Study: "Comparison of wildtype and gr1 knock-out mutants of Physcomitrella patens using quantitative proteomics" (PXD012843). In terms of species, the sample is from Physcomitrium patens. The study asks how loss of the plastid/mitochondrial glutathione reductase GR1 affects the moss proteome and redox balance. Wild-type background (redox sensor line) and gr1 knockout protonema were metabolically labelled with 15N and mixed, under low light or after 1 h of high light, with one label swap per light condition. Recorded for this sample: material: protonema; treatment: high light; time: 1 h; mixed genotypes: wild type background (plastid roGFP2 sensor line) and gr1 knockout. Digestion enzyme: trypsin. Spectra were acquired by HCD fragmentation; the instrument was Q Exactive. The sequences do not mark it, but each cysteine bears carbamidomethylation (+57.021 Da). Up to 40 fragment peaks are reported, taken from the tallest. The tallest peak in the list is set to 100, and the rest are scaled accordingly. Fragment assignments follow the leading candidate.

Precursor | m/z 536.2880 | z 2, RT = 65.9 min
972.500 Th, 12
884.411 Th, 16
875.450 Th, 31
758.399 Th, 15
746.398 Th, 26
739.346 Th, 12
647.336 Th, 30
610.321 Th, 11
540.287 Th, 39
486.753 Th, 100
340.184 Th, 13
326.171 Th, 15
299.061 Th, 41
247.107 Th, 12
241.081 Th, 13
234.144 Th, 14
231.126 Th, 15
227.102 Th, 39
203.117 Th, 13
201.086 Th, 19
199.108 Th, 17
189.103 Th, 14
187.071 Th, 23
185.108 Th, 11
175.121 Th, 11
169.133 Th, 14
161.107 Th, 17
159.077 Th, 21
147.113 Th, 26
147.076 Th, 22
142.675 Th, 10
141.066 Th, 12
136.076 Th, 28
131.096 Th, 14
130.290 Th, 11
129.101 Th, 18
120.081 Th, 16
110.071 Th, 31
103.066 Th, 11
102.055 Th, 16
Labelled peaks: 486.753 y9^2; 875.450 y8; 647.336 y6; 746.398 y7; 147.113 y1; 129.101 y1-18; 102.055 immonium E; 326.171 b3; 169.133 a2; 234.144 y2; 972.500 y9; 610.321 b6
Peptide call: VPEVANVESK
How sure: very strong
Modifications: none
Molecular formula: C46H78N12O17
Monoisotopic mass: 1070.5608 Da
Mass error: +0.6 ppm
Bonds covered: 7 of 9
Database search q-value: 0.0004
Order taken from the database: A5-N6, V7-E8